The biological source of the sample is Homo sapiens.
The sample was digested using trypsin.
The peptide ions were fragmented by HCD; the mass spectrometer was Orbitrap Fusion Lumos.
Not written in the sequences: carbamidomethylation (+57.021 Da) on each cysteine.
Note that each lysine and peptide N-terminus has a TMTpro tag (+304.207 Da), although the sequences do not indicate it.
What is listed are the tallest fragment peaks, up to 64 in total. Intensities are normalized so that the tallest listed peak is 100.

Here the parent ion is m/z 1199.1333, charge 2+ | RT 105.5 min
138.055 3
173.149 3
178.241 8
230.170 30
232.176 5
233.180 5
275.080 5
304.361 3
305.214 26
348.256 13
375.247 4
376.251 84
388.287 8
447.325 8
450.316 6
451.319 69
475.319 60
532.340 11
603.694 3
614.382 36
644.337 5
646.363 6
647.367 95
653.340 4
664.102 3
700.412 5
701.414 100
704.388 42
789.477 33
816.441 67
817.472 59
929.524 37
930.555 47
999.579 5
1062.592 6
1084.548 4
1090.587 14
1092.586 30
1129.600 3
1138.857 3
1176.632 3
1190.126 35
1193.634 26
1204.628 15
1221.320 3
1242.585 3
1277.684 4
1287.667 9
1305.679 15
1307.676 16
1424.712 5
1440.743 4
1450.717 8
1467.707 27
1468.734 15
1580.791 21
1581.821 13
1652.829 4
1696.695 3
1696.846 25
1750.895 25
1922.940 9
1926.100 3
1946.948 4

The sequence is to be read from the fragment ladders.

Converting the precursor at m/z 1199.1333 (2+) to neutral mass gives 2396.252 Da.

Starting from water plus a proton (19.018), the y series reads from the C-terminus:
y1 451.319: +432.301 = K(+304.21)
y2 614.382: +163.063 = Y
y3 701.414: +87.032 = S
y4 816.441: +115.027 = D
y5 929.524: +113.083 = L/I
y6 1092.586: +163.062 = Y
y7 1193.634: +101.048 = T
y8 1307.676: +114.042 = N
y9 1467.707: +160.031 = C(+57.02)
y10 1580.791: +113.084 = L/I
y12 1750.895: +170.104 = a gap that could be A + V, or G + L/I
y14 1922.940: +172.045 = a gap that could be D + G
Remaining mass between the last y ion and MH+: 474.32 = a gap that could be A + V, or G + L/I, after taking off the terminal +304.21

Here is the b series, read from the N-terminus and starting from a proton (1.007):
b1 376.251: +375.244 = A with the terminal +304.21
b2 475.319: +99.068 = V
b3 532.340: +57.021 = G
b4 647.367: +115.027 = D
b5 704.388: +57.021 = G
b6 817.472: +113.084 = L/I
b7 930.555: +113.083 = L/I
b8 1090.587: +160.032 = C(+57.02)
b9 1204.628: +114.041 = N
b10 1305.679: +101.051 = T
b11 1468.734: +163.055 = Y
b12 1581.821: +113.087 = L/I
b13 1696.846: +115.025 = D
b15 1946.948: +250.102 = a gap that could be S + Y
MH+ less water exceeds the last b ion by 432.30, corresponding to K(+304.21)

The spectrum is assigned to AVGDGILCNTYIDSYK, calculated mass 2396.254 Da. The steps do not tell L from I, so the letters chosen there are not shown by the ladders.

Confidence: 99%
Peak labels: 701.41: y3 | 647.37: b4 | 376.25: b1 | 451.32: y1 | 816.44: y4 | 475.32: b2 | 817.47: b6 | 930.56: b7 | 704.39: b5 | 929.52: y5 | 614.38: y2 | 1190.13: precursor-H2O^2 | 789.48: a6 | 1092.59: y6 | 1467.71: y9 | 1193.63: y7 | 305.21: tag ion | 1750.90: y12 | 1696.85: b13 | 1580.79: y10 | 1307.68: y8 | 1305.68: b10 | 1204.63: b9 | 1468.73: b11 | 1090.59: b8 | 1581.82: b12 | 348.26: a1 | 532.34: b3 | 1287.67: b10-H2O | 1922.94: y14 | 447.33: a2 | 1450.72: b11-H2O | 1062.59: a8 | 275.08: internal CN | 1440.74: a11 | 1277.68: a10 | 1946.95: b15 | 1176.63: a9